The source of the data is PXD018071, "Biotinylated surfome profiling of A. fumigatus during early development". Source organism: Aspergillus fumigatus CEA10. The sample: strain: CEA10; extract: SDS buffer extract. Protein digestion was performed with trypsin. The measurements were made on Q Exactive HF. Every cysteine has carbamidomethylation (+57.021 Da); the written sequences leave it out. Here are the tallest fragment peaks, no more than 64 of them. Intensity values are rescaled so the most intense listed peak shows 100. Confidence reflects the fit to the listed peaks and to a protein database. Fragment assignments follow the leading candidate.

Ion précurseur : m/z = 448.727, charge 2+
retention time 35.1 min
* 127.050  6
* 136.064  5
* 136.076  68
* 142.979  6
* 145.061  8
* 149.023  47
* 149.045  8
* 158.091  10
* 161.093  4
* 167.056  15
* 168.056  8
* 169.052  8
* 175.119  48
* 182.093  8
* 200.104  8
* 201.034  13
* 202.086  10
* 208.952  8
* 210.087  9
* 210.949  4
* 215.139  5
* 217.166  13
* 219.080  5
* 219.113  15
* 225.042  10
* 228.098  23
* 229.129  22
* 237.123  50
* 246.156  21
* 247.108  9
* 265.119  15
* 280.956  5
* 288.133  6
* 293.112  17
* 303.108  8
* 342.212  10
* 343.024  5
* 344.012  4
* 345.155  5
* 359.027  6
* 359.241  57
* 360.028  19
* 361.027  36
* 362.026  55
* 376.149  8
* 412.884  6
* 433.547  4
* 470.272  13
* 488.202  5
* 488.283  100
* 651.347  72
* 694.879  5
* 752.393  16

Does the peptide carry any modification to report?
None.

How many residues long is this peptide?
Residues: 8.

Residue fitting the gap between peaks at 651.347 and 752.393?
The residue matching the gap of 101.046 is threonine (T), residue mass 101.048.

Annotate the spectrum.
y1: 175.119
y2: 246.156
y3: 359.241
y4: 488.283
y5: 651.347
y6: 752.393
b2: 145.061
y1-NH3: 158.091
y2-NH3: 229.129
y3-NH3: 342.212
y4-H2O: 470.272
b2-H2O: 127.050
b3-H2O: 228.098
int TY-CO: 237.123
int TY-H2O: 247.108
int TY: 265.119
int YE: 293.112
immonium Y: 136.076

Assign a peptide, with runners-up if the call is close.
{"GSTYEIAR": 0.99}